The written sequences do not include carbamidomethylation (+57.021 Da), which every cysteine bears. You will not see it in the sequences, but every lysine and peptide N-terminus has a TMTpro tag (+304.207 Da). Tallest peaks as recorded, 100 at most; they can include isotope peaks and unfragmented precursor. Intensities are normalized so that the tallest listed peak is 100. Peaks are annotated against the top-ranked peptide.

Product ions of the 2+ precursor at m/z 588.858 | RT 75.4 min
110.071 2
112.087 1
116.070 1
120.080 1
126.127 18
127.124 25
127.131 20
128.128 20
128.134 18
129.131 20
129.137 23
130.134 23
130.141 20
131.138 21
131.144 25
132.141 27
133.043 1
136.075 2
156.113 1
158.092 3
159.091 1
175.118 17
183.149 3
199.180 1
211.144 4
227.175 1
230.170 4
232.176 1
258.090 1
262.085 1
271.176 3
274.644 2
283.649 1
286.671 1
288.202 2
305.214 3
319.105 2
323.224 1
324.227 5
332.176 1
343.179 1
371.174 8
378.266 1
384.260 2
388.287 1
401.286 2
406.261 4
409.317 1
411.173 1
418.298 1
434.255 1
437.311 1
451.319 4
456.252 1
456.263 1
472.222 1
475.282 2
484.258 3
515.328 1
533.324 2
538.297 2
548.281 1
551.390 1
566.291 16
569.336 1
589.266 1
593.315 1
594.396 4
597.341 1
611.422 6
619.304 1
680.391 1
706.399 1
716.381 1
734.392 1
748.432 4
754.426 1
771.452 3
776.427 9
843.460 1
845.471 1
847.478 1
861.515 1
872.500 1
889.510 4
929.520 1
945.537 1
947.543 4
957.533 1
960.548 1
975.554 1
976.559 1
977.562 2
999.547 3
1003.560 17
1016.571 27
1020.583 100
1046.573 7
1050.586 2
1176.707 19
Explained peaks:
175.118  y1+
288.202  y2+
401.286  y3+
611.422  y5+
771.452  y6+
406.261  b1+
566.291  b2+
776.427  b4+
889.510  b5+
158.092  y1-NH3+
271.176  y2-NH3+
384.260  y3-NH3+
594.396  y5-NH3+
754.426  y6-NH3+
548.281  b2-H2O+
378.266  a1+
538.297  a2+
748.432  a4+
861.515  a5+
1176.707  prec+
324.227  int(PLL)
371.174  int(CPL)
437.311  int(PLLL)
484.258  int(CPLL)
112.087  imm(R-NH3)
133.043  imm(C(cam))
305.214  whole tag
126.127  reporter ion
127.124  reporter ion
127.131  reporter ion
128.128  reporter ion
128.134  reporter ion
129.131  reporter ion
129.137  reporter ion
130.134  reporter ion
130.141  reporter ion
131.138  reporter ion
131.144  reporter ion
132.141  reporter ion
Suggested sequence: TCPLLLR
How sure: 0.99
Modified residues: only the fixed ones | Elemental formula: C46[13C]7H94N12[15N]2O13S | Calculated monoisotopic mass: 1175.7021 Da | Residues the ladder does not order: P3-L4

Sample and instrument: Source organism: Mus musculus. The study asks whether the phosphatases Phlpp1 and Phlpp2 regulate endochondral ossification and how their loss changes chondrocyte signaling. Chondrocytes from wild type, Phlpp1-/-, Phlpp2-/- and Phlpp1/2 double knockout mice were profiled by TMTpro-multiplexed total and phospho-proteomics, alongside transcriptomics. Experimental condition: material: chondrocytes; extract: total protein (unenriched); fraction: 12. Enzyme used for proteolysis: trypsin. The instrument used was Orbitrap Fusion Lumos.